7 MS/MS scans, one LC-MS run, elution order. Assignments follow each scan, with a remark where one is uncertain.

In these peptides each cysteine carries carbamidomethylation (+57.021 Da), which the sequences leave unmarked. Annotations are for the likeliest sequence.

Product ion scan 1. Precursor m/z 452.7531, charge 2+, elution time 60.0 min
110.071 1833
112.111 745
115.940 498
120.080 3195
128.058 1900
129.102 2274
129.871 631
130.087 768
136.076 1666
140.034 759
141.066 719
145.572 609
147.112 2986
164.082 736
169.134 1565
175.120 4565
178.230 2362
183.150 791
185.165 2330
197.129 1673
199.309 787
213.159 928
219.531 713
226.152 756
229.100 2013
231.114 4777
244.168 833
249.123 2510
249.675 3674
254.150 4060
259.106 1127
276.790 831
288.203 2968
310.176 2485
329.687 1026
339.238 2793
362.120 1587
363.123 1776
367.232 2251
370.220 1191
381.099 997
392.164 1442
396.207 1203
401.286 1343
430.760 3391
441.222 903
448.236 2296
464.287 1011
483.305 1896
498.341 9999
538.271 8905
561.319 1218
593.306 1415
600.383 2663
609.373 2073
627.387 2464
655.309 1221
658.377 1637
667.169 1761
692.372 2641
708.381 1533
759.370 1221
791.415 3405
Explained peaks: nothing assigned
First choice: unidentified

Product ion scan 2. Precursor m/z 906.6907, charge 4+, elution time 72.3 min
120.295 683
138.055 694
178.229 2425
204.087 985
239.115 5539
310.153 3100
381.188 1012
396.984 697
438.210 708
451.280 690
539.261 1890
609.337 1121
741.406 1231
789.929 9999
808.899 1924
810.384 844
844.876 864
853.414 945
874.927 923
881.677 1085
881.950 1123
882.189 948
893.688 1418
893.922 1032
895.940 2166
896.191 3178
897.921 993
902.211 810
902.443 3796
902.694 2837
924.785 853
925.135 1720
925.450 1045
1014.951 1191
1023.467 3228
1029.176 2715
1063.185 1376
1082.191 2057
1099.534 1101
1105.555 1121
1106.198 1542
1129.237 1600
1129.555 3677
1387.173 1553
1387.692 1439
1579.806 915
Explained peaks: [(239.115, "b2+"), (310.153, "b3+"), (381.188, "b4+"), (438.210, "b5+"), (539.261, "b6+"), (741.406, "y14++"), (789.929, "y15++"), (844.876, "b17++"), (902.443, "p-NH3++++"), (902.694, "p-NH3++++ 13C"), (1023.467, "b20++"), (1029.176, "y29+++"), (1105.555, "y32+++"), (1129.237, "y33+++")]
First choice: THAAGTPSEPSATVTIEELDPPPAPTLTVDRESAK and a calcium ion in place of two protons (+37.947 Da), position not fixed by the fragments [uncertain]

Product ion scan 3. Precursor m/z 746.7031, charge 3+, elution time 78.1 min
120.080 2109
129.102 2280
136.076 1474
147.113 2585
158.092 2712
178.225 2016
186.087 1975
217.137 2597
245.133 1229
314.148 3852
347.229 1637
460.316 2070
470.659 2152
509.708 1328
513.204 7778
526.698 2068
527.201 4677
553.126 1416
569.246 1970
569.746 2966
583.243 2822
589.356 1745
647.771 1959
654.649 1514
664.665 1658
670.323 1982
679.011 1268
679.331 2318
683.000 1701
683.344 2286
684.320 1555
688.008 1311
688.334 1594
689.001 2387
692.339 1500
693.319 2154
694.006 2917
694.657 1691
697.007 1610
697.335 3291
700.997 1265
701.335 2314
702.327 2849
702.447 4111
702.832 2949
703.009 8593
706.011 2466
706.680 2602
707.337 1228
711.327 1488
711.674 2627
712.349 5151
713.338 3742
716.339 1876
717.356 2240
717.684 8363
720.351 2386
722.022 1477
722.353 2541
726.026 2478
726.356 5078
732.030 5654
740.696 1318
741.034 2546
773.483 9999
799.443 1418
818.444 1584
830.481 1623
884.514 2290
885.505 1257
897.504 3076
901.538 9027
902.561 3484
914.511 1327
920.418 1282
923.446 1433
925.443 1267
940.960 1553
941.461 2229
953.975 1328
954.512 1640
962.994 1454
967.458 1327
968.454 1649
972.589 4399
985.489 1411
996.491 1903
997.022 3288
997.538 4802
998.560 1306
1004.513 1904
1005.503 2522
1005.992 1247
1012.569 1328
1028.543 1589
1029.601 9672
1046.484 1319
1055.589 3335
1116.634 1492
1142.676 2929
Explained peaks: [(129.102, "y1-H2O+"), (147.113, "y1+"), (158.092, "a2+"), (186.087, "b2+"), (314.148, "b3+"), (347.229, "y3+"), (460.316, "y4+"), (526.698, "b9++"), (553.126, "b5+"), (583.243, "b10++"), (589.356, "y5+"), (702.447, "y6+"), (740.696, "p-H2O+++"), (741.034, "p-NH3+++"), (773.483, "y7+"), (884.514, "y8-NH3+"), (901.538, "y8+"), (925.443, "y16-H2O++"), (953.975, "y17-H2O++"), (962.994, "y17++"), (972.589, "y9+"), (1046.484, "b19++"), (1055.589, "y10-H2O+")]
First choice: NAQGEEKEILTAQALELSLK, carrying an iron(III) ion in place of three protons (+52.911 Da) at an undetermined site [probable]

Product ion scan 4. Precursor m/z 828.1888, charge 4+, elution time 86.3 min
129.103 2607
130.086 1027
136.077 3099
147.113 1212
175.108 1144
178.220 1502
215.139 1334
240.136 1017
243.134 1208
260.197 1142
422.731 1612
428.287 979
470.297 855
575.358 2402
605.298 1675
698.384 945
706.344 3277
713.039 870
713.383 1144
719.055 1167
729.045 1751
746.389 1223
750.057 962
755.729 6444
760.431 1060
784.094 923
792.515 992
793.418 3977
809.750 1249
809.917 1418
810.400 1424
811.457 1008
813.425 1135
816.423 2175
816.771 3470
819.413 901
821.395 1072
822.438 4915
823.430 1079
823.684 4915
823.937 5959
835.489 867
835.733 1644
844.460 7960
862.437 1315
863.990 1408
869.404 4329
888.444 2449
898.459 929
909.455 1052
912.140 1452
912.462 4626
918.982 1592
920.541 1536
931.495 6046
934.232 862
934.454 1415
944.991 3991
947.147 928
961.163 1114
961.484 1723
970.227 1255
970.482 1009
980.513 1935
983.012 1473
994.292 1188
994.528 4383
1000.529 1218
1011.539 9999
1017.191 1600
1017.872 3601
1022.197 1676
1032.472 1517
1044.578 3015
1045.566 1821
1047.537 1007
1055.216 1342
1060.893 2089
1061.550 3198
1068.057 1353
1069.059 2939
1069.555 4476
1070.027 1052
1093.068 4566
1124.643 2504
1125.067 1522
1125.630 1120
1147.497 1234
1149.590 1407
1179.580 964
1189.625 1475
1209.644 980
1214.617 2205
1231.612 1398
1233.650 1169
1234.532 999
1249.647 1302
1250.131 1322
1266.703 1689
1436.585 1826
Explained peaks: [(129.103, "y1-H2O+"), (130.086, "y1-NH3+"), (136.077, "imm. Y"), (147.113, "y1+"), (215.139, "internal EL-CO"), (240.136, "b2-H2O+"), (243.134, "internal EL"), (260.197, "y2+"), (422.731, "y8++"), (428.287, "y4+"), (470.297, "b4+"), (575.358, "y5+"), (698.384, "b6+"), (713.039, "b18+++"), (729.045, "y19+++"), (755.729, "b19+++"), (793.418, "b14++"), (809.750, "y21+++"), (811.457, "b7+"), (822.438, "b21+++"), (823.430, "p-H2O++++"), (823.684, "p-NH3++++"), (823.937, "p-NH3++++ 13C"), (844.460, "y8+"), (862.437, "y15++"), (912.140, "b24+++"), (918.982, "y16++"), (931.495, "y9+"), (947.147, "y25+++"), (961.163, "b25+++"), (983.012, "y17++"), (994.528, "b9-NH3+"), (1000.529, "b17++"), (1011.539, "b9+"), (1017.191, "b27+++"), (1017.872, "y27+++"), (1044.578, "y10+"), (1060.893, "y28+++"), (1069.059, "b18++"), (1069.555, "b18++ 13C"), (1093.068, "y19++"), (1124.643, "b10+"), (1149.590, "y20++"), (1189.625, "b20++"), (1249.647, "y22++")]
First choice: KELVNNLAEIYGQIEREHQISPGDFPALK selected as M+1 [secure]
Modifications: none | Formula: C148H234N40O46 | Monoisotopic mass: 3307.7201 Da | Bonds covered: 20 of 28

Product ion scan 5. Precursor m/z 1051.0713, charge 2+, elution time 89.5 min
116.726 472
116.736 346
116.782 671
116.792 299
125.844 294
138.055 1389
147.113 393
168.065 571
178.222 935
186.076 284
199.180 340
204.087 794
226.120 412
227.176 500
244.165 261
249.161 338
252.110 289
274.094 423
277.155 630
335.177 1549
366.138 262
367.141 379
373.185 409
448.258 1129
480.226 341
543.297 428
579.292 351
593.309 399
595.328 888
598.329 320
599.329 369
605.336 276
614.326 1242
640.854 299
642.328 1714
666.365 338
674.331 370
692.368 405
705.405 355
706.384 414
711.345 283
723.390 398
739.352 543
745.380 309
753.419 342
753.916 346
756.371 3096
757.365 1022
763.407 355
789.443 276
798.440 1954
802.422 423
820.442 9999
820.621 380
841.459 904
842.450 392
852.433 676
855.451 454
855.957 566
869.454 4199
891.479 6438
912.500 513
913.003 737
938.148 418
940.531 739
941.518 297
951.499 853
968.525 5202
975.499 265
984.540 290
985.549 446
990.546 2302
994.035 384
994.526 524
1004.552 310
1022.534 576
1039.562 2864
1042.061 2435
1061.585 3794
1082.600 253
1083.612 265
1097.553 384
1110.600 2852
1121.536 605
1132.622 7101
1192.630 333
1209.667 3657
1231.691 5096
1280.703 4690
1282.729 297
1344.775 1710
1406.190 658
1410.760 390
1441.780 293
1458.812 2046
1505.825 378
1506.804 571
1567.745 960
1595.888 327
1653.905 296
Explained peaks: [(147.113, "y1+"), (226.120, "internal APG"), (249.161, "a2+"), (252.110, "internal HN"), (277.155, "b2+"), (335.177, "y3+"), (373.185, "internal PGAF"), (448.258, "y4+"), (543.297, "internal PGAFLG"), (595.328, "y5+"), (605.336, "b11++"), (640.854, "b12++"), (642.328, "b5+"), (666.365, "y6+"), (723.390, "y7+"), (739.352, "b6-NH3+"), (753.419, "b15++"), (753.916, "b15++ 13C"), (756.371, "b6+"), (798.440, "y16++"), (820.442, "y8+"), (841.459, "a7+"), (852.433, "b7-NH3+"), (855.957, "y17++"), (869.454, "b7+"), (891.479, "y9+"), (912.500, "y18++"), (913.003, "y18++ 13C"), (940.531, "a8+"), (951.499, "b8-NH3+"), (968.525, "b8+"), (990.546, "y10+"), (994.035, "y19++"), (1022.534, "b9-NH3+"), (1039.562, "b9+"), (1042.061, "p-NH3++"), (1061.585, "y11+"), (1082.600, "a10+"), (1083.612, "a10+ 13C"), (1110.600, "b10+"), (1132.622, "y12+"), (1192.630, "b11-NH3+"), (1209.667, "b11+"), (1231.691, "y13+"), (1280.703, "b12+"), (1344.775, "y14+"), (1441.780, "y15-NH3+"), (1458.812, "y15+"), (1505.825, "b15+"), (1595.888, "y16+")]
First choice: LYLDHNLVAAVAPGAFLGMK selected as M+1 [secure]
Modifications: none | Formula: C98H154N24O25S | Monoisotopic mass: 2099.1238 Da | Bonds covered: 18 of 19

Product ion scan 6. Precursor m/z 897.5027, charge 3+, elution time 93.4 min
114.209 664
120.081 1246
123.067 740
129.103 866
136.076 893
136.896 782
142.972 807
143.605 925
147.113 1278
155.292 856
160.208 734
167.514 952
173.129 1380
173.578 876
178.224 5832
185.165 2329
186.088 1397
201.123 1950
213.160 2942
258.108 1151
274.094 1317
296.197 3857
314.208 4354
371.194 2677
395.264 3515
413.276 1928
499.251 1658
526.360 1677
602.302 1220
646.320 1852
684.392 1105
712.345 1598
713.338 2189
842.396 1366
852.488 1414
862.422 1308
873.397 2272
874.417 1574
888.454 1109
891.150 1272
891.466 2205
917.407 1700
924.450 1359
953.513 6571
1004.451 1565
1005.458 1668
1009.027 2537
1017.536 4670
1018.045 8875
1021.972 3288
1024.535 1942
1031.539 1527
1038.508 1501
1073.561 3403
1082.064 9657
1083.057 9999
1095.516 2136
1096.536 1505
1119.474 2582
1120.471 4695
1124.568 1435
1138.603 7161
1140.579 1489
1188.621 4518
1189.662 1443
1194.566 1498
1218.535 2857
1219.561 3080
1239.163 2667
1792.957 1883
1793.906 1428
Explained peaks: [(129.103, "y1-H2O+"), (136.076, "imm. Y"), (147.113, "y1+"), (185.165, "a2+"), (213.160, "b2+"), (296.197, "b3-H2O+"), (314.208, "b3+"), (371.194, "internal LEQ"), (395.264, "b4-H2O+"), (413.276, "b4+"), (526.360, "b5+"), (888.454, "y16-NH3++"), (891.150, "p-NH3+++"), (953.513, "y17++"), (1009.027, "y18-NH3++"), (1017.536, "y18++"), (1018.045, "y18++ 13C"), (1024.535, "y8+"), (1073.561, "y19-NH3++"), (1082.064, "y19++"), (1138.603, "y20++"), (1792.957, "y16+")]
First choice: VLTVLEQIPGMVVVADRTSELYQK selected as M+2 [probable]
Modifications: none | Formula: C120H202N30O37S | Monoisotopic mass: 2687.4568 Da | Bonds covered: 9 of 23

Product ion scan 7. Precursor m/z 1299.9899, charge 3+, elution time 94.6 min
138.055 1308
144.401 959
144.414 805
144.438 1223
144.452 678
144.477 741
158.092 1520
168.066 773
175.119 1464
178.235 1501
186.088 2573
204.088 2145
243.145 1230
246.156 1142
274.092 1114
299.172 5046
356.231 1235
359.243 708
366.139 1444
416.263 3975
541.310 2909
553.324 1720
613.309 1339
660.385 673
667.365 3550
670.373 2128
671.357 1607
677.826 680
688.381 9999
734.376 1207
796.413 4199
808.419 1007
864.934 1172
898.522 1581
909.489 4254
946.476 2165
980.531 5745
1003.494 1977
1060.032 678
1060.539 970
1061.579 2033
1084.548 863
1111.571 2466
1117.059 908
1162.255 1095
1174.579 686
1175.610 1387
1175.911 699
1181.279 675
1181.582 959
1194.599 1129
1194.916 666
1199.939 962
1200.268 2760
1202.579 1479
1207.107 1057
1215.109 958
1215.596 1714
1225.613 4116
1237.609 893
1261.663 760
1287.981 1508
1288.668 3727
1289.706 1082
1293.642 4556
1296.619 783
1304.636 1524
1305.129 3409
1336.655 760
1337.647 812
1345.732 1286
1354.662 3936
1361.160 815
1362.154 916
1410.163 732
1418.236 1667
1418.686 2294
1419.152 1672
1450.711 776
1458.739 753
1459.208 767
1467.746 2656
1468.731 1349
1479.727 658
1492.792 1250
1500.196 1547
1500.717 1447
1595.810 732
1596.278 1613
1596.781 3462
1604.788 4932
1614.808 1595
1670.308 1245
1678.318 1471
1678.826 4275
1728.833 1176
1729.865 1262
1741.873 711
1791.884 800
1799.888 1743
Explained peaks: [(158.092, "a2+"), (175.119, "y1+"), (186.088, "b2+"), (243.145, "internal GGK"), (246.156, "y2+"), (299.172, "b3+"), (356.231, "internal IGGK"), (359.243, "y3+"), (416.263, "y4+"), (541.310, "b6+"), (553.324, "y5+"), (613.309, "y11++"), (660.385, "a7+"), (667.365, "y6+"), (670.373, "b7-H2O+"), (671.357, "b7-NH3+"), (677.826, "y12++"), (688.381, "b7+"), (734.376, "y13++"), (796.413, "y7+"), (864.934, "y15++"), (898.522, "b9+"), (909.489, "y8+"), (946.476, "y16++"), (980.531, "y9+"), (1003.494, "y17++"), (1060.032, "y18++"), (1060.539, "y18++ 13C"), (1061.579, "b10+"), (1084.548, "b20++"), (1111.571, "y10+"), (1117.059, "y19++"), (1175.610, "b11+"), (1199.939, "y32+++"), (1200.268, "y32+++ 13C"), (1202.579, "y21++"), (1215.109, "b22++"), (1225.613, "y11+"), (1293.642, "p-NH3+++"), (1304.636, "y23++"), (1305.129, "y23++ 13C"), (1336.655, "y12-H2O+"), (1337.647, "y12-NH3+"), (1345.732, "b13+"), (1354.662, "y12+"), (1361.160, "y24++"), (1450.711, "y13-NH3+"), (1458.739, "b26++"), (1467.746, "y13+"), (1492.792, "b14+"), (1595.810, "y28-H2O++"), (1596.278, "y28-NH3++"), (1596.781, "y14-H2O+"), (1604.788, "y28++"), (1614.808, "y14+"), (1678.318, "y29++"), (1678.826, "y29++ 13C"), (1728.833, "y15+")]
First choice: NAIGGKFPLYNLGFGNNLNYNFLENMALENHGLAR selected as M+2 [secure]
Modifications: none | Formula: C176H263N49O50S | Monoisotopic mass: 3894.9264 Da | Bonds covered: 29 of 34

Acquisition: enzyme=trypsin. Setup: Orbitrap Fusion Lumos, HCD.